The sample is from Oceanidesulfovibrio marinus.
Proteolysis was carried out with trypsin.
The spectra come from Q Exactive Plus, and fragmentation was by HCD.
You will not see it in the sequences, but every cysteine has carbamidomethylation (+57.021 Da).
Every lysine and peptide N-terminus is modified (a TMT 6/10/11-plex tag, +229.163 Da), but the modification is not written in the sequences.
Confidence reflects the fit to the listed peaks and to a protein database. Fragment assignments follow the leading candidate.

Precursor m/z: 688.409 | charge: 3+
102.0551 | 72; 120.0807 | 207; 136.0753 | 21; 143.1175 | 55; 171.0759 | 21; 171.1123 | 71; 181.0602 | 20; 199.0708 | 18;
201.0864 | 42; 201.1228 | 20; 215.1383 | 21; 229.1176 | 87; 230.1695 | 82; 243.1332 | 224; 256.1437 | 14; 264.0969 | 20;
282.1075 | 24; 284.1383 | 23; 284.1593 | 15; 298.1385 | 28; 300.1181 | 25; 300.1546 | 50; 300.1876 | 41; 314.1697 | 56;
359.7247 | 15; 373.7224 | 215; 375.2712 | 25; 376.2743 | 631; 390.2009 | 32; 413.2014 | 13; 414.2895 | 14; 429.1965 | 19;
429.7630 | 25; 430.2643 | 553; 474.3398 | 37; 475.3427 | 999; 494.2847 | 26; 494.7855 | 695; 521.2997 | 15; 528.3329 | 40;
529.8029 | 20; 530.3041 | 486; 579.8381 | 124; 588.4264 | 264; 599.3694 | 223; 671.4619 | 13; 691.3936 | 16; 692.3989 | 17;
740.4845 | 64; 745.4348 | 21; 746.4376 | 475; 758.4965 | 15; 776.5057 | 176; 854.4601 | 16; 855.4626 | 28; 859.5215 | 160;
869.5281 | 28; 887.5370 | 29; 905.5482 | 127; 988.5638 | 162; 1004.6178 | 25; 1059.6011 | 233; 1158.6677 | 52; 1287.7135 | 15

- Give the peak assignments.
  376.2743 = y(1), 475.3427 = y(2), 588.4264 = y(3), 776.5057 = y(5), 905.5482 = y(6), 1004.6178 = y(7), 414.2895 = b(2), 528.3329 = b(3), 599.3694 = b(4), 746.4376 = b(5), 859.5215 = b(6), 988.5638 = b(7), 1059.6011 = b(8), 1158.6677 = b(9), 1287.7135 = b(10), 671.4619 = y(4)-H2O, 758.4965 = y(5)-H2O, 887.5370 = y(6)-H2O, 143.1175 = int AV-CO, 171.1123 = int AV, 201.0864 = int EA, 201.1228 = int VE-CO, 215.1383 = int TL, 229.1176 = int VE, 243.1332 = int LE, 300.1546 = int EAV, 314.1697 = int LEA, 390.2009 = int FLE, 429.1965 = int EAVE, 102.0551 = imm E, 120.0807 = imm F, 230.1695 = intact tag

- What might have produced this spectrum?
  ALNAFLEAVESTLVK
Match probability: 0.99
Could also be: n/a